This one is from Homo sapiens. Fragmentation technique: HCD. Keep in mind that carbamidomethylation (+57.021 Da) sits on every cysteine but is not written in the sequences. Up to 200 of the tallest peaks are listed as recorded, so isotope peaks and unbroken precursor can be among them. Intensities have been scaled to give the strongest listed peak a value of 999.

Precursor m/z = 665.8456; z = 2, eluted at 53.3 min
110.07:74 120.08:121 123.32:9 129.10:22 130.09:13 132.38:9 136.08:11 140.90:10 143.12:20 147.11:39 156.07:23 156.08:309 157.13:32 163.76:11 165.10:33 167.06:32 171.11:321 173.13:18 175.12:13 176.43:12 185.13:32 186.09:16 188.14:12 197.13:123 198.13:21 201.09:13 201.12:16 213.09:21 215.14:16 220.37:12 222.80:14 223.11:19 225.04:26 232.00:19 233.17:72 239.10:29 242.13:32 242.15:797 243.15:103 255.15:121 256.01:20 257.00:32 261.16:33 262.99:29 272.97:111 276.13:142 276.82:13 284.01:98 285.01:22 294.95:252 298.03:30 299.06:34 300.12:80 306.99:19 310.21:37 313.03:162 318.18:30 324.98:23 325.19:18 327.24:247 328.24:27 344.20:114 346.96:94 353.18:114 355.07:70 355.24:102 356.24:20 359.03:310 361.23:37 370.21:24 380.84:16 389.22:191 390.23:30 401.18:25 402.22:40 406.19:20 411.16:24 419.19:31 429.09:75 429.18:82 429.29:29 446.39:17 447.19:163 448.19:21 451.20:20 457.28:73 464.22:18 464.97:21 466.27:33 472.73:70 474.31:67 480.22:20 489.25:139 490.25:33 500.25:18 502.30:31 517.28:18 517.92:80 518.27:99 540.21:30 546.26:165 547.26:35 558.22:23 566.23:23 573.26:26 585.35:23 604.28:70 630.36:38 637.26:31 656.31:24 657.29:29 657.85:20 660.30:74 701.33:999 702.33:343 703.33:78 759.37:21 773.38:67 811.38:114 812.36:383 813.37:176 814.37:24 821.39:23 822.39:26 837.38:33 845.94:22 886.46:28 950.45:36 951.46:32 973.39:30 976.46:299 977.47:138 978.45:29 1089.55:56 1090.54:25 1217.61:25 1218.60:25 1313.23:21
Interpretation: LGALFQPDSFVH
How sure: very high, 99%
Mass error: +3.7 ppm; Intensity explained: 62%; Cleavages seen: 10 of 11; Protein: Tubulin beta-1 chain (TUBB1, Q9H4B7); Position in protein: 81-92; Protein's organism: Homo sapiens; Neutral mass: 1329.677 Da; Order taken from the database: L1-G2
Interpreted peaks:
* 701.33 = y(6)
* 242.15 = b(3)
* 812.36 = y(7)-NH3
* 702.33 = y(6) M+1
* 171.11 = b(2)
* 156.08 = y(1)
* 976.46 = y(8)
* 327.24 = a(4)
* 389.22 = internal LFQ
* 813.37 = y(7)-NH3 M+1
* 546.26 = internal PDSFV
* 447.19 = internal PDSF
* 276.13 = internal FQ
* 489.25 = y(4)
* 977.47 = y(8) M+1
* 255.15 = y(2)
* 120.08 = F immonium
* 811.38 = y(7)-H2O
* 243.15 = b(3) M+1
* 355.24 = b(4)
* 300.12 = internal PDS
* 703.33 = y(6) M+2
* 110.07 = H immonium
* 233.17 = internal LF-CO
* 604.28 = y(5)
* 474.31 = a(5)
* 1089.55 = y(9)
* 402.22 = y(3)
* 630.36 = b(6)
* 547.26 = internal PDSFV M+1
* 261.16 = internal LF
* 490.25 = y(4) M+1
* 157.13 = internal AL-CO
* 185.13 = internal AL
* 502.30 = b(5)
* 390.23 = internal LFQ M+1
* 328.24 = a(4) M+1
* 814.37 = y(7)-NH3 M+2
* 213.09 = internal PD
* 448.19 = internal PDSF M+1
* 480.22 = y(8)-NH3++
* 356.24 = b(4) M+1
* 406.19 = y(7)-H2O++
* 143.12 = a(2)